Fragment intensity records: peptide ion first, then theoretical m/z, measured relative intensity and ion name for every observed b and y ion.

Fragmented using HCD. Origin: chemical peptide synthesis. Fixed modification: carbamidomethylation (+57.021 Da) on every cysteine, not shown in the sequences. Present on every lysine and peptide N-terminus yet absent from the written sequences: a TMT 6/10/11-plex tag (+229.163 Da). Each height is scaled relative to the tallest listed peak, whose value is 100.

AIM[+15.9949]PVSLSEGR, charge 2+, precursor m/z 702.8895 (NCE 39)
(175.119 : 28) y1
(232.140 : 62) y2
(301.207 : 100) b1
(361.183 : 5) y3
(414.291 : 57) b2
(448.215 : 7) y4
(561.327 : 16) b3
(648.331 : 7) y6
(747.400 : 3) y7
(844.452 : 29) y8

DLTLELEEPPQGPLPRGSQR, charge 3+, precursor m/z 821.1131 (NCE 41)
(175.119 : 32) y1
(303.178 : 3) y2
(345.197 : 56) b1
(350.696 : 6) y6^2
(390.210 : 3) y3
(447.231 : 15) y4
(455.764 : 5) y8^2
(458.281 : 28) b2
(484.275 : 7) y9^2
(548.305 : 2) y10^2
(559.329 : 52) b3
(596.831 : 25) y11^2
(645.357 : 100) y12^2
(672.413 : 37) b4
(700.385 : 4) y6
(709.879 : 5) y13^2
(801.456 : 88) b5
(830.942 : 7) y15^2
(895.463 : 2) y16^2
(910.522 : 2) y8
(914.540 : 22) b6
(952.005 : 2) y17^2
(967.543 : 3) y9
(1002.529 : 2) y18^2
(1036.565 : 9) b17^2
(1043.582 : 19) b7
(1059.071 : 5) y19^2
(1144.110 : 2) b19^2
(1172.625 : 11) b8
(1192.655 : 3) y11
(1289.707 : 3) y12

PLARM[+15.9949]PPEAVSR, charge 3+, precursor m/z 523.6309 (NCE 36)
(175.119 : 50) y1
(334.226 : 90) b4^2
(378.206 : 40) y7^2
(407.744 : 20) b5^2
(432.257 : 30) y4
(440.307 : 30) b2
(511.344 : 20) b3
(561.299 : 10) y5
(569.318 : 10) b8^2
(604.837 : 20) b9^2
(654.371 : 10) b10^2
(658.352 : 60) y6
(755.405 : 100) y7

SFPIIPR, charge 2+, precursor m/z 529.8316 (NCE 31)
(175.119 : 33) y1
(272.172 : 35) y2
(298.200 : 1) y5^2
(317.202 : 33) b1
(385.256 : 6) y3
(464.271 : 55) b2
(561.323 : 6) b3
(595.393 : 51) y5
(674.407 : 98) b4
(742.461 : 25) y6
(787.492 : 100) b5
(884.544 : 6) b6

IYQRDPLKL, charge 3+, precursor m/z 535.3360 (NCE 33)
(343.254 : 5) b1
(350.252 : 5) y4^2
(395.742 : 11) b4^2
(453.256 : 100) b5^2
(489.360 : 13) y2
(506.318 : 7) b2
(558.324 : 1) b7^2
(602.444 : 3) y3
(631.377 : 8) y8^2
(634.376 : 3) b3
(699.497 : 44) y4
(814.524 : 4) y5
(905.504 : 1) b5

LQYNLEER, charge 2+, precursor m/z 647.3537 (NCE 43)
(175.119 : 100) y1
(304.162 : 85) y2
(343.254 : 51) b1
(433.204 : 6) y3
(471.313 : 64) b2
(546.288 : 8) y4
(634.376 : 26) b3
(660.331 : 6) y5
(748.419 : 50) b4
(823.394 : 9) y6
(861.503 : 11) b5
(951.453 : 10) y7
(990.546 : 7) b6

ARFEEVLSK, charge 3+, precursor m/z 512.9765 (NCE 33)
(229.158 : 8) b2^2
(288.700 : 8) y3^2
(367.213 : 29) b4^2
(376.276 : 38) y1
(431.735 : 60) b5^2
(463.308 : 100) y2
(467.276 : 19) y6^2
(481.269 : 23) b6^2
(537.811 : 31) b7^2
(576.392 : 70) y3
(581.327 : 9) b8^2
(675.460 : 24) y4
(804.503 : 12) y5
(862.462 : 7) b5
(961.530 : 8) b6

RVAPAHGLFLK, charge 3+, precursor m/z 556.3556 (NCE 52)
(193.639 : 30) b1^2
(243.174 : 4) b2^2
(278.692 : 17) b3^2
(327.218 : 29) b4^2
(362.737 : 12) b5^2
(376.276 : 100) y1
(386.271 : 56) b1
(431.266 : 22) b6^2
(459.777 : 26) b7^2
(485.340 : 12) b2
(489.360 : 37) y2
(556.377 : 14) b3
(636.428 : 25) y3
(653.430 : 20) b4
(724.467 : 44) b5
(749.512 : 5) y4
(806.534 : 6) y5
(918.547 : 3) b7

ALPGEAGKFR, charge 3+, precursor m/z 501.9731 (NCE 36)
(175.119 : 27) y1
(301.207 : 43) b1
(322.187 : 3) y2
(368.737 : 4) y4^2
(404.256 : 93) y5^2
(414.291 : 71) b2
(468.777 : 3) y6^2
(497.288 : 4) y7^2
(511.344 : 1) b3
(545.814 : 100) y8^2
(568.366 : 28) b4
(591.866 : 26) b8^2
(602.356 : 31) y9^2
(665.400 : 20) b9^2
(697.408 : 45) b5
(736.467 : 4) y4
(768.445 : 4) b6
(807.504 : 6) y5
(825.467 : 1) b7
(993.568 : 7) y7
(1090.621 : 32) y8
(1203.705 : 1) y9

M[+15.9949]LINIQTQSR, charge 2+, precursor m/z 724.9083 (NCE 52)
(175.119 : 100) y1
(262.151 : 25) y2
(377.206 : 36) b1
(390.210 : 22) y3
(480.267 : 3) y8^2
(490.290 : 18) b2
(491.257 : 16) y4
(603.374 : 6) b3
(619.316 : 7) y5
(717.417 : 10) b4
(732.400 : 7) y6
(846.443 : 6) y7
(959.527 : 3) y8
(1072.611 : 4) y9

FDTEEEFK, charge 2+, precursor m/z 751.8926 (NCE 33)
(376.276 : 47) y1
(377.239 : 25) b1
(492.266 : 100) b2
(523.344 : 41) y2
(593.313 : 12) b3
(652.387 : 32) y3
(722.356 : 28) b4
(781.429 : 30) y4
(851.398 : 23) b5
(910.472 : 12) y5
(980.441 : 40) b6
(1011.520 : 61) y6
(1126.547 : 27) y7
(1127.509 : 27) b7

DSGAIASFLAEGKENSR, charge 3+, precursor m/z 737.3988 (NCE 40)
(175.119 : 51) y1
(262.151 : 10) y2
(345.197 : 33) b1
(376.194 : 21) y3
(432.229 : 10) b2
(460.262 : 27) y6^2
(489.251 : 21) b3
(505.237 : 6) y4
(524.783 : 5) y7^2
(560.288 : 100) b4
(616.843 : 9) y9^2
(673.372 : 63) b5
(690.378 : 8) y10^2
(733.894 : 6) y11^2
(744.409 : 46) b6
(769.412 : 10) y12^2
(825.954 : 5) y13^2
(831.441 : 50) b7
(853.480 : 4) b13^2
(861.473 : 3) y14^2
(889.984 : 5) y15^2
(918.001 : 5) b14^2
(919.516 : 33) y6
(933.500 : 14) y16^2
(975.023 : 3) b15^2
(978.509 : 20) b8
(1018.539 : 15) b16^2
(1048.558 : 18) y7
(1091.593 : 14) b9
(1119.596 : 37) y8
(1162.631 : 9) b10
(1232.680 : 17) y9
(1291.673 : 7) b11
(1348.695 : 3) b12
(1379.748 : 10) y10
(1466.780 : 13) y11
(1537.817 : 13) y12
(1650.901 : 3) y13